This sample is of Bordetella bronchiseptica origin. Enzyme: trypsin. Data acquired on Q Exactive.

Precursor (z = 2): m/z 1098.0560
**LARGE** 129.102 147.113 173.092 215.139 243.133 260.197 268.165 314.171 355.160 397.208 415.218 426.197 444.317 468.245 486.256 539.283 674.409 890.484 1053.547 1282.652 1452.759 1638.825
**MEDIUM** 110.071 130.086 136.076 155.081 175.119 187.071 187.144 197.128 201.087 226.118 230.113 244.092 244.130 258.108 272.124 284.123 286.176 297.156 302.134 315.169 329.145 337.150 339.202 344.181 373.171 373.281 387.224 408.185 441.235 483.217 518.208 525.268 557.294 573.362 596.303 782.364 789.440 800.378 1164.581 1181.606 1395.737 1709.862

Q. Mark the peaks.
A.
m/z 147.11: y1 +K
m/z 260.20: y2 +L
m/z 373.28: y3 +I
m/z 444.32: y4 +A
m/z 573.36: y5 +E
m/z 674.41: y6 +T
m/z 789.44: y7 +D
m/z 890.48: y8 +T
m/z 1053.55: y9 +Y
m/z 1181.61: y10 +Q
m/z 1282.65: y11 +T
m/z 1395.74: y12 +L
m/z 1452.76: y13 +G
m/z 1638.83: y15 +GE
m/z 1709.86: y16 +A
m/z 173.09: b2 +AT
m/z 286.18: b3 +I
m/z 415.22: b4 +E
m/z 486.26: b5 +A
m/z 557.29: b6 +A
m/z 800.38: b9 +GEG
m/z 129.10: y1-H2O
m/z 130.09: y1-NH3
m/z 1164.58: y10-NH3
m/z 155.08: b2-H2O
m/z 268.17: b3-H2O
m/z 397.21: b4-H2O
m/z 468.25: b5-H2O
m/z 539.28: b6-H2O
m/z 596.30: b7-H2O
m/z 782.36: b9-H2O
m/z 387.22: a4
m/z 187.07: int GE
m/z 187.14: int TI-CO
m/z 197.13: int TI-H2O
m/z 201.09: int EA
m/z 215.14: int TI
m/z 230.11: int TQ
m/z 243.13: int IE
m/z 244.09: int GEG
m/z 258.11: int AGE
m/z 272.12: int EAA
m/z 284.12: int TEA-H2O
m/z 302.13: int TEA
m/z 314.17: int IEA
m/z 329.15: int EAAG
m/z 344.18: int TIE
m/z 136.08: Imm-Y

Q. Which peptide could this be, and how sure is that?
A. ATIEAAGEGLTQYTDTEAILK (almost certain, 99%)

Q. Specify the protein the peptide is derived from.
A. Ribonucleoside-diphosphate reductase (L490_4198, A0ABR4RHX3), residues 171 to 191.